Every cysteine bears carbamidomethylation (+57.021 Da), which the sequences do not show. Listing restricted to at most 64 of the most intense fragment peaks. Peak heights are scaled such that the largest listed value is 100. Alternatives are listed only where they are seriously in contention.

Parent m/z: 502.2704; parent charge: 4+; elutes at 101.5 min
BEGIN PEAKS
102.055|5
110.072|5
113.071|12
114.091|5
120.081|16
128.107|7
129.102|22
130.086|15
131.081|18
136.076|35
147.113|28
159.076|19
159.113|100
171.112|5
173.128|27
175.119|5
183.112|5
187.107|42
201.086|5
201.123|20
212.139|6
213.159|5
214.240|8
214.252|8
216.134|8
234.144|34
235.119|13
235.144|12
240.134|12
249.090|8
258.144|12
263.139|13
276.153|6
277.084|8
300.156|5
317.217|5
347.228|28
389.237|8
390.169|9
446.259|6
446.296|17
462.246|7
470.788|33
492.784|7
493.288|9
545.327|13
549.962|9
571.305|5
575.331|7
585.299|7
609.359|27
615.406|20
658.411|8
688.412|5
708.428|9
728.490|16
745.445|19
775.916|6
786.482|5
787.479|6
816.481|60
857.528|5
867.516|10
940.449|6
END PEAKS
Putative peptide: GTVTPHTKFEAEVYVLSK [99%]
Backbone bonds with an ion: 11 of 17
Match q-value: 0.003
Observed mass: 2005.052 Da
Residues whose order the peaks leave open: G1-T2, H6-A11
Peak identities: imm(E) at 102.055; imm(H) at 110.072; imm(F) at 120.081; y1-H2O at 129.102; y1-NH3 at 130.086; a2 at 131.081; imm(Y) at 136.076; y1 at 147.113; b2 at 159.076; y2-H2O at 216.134; y2 at 234.144; b3-H2O at 240.134; b3 at 258.144; internal AEV at 300.156; y3 at 347.228; y4 at 446.296; y14 3+ at 549.962; b11 2+ at 585.299; y5 at 609.359; y6 at 708.428; y13 2+ at 775.916

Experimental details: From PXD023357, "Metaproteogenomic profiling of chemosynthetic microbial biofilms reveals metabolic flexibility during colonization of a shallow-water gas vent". Metaproteogenomic study of filamentous chemosynthetic microbial biofilms at a shallow-water CO2/H2S gas vent, comparing a young biofilm (grown 4 days on glass slides) with an established filament community on rocks. One sample of each stage was analysed by label-free metaproteomics, with metagenomes used for protein identification. Conditions of this sample: organism: microbial mat metagenome (Epsilon- and Gammaproteobacteria); material: filamentous microbial biofilm; setting: shallow-water marine gas vent, about 3 m depth; extract: total protein, Laemmli buffer and urea, in-gel trypsin digest; method: label-free nanoLC-MS/MS, C18, Q Exactive HF, data-dependent acquisition. The protein sample was treated with trypsin for digestion.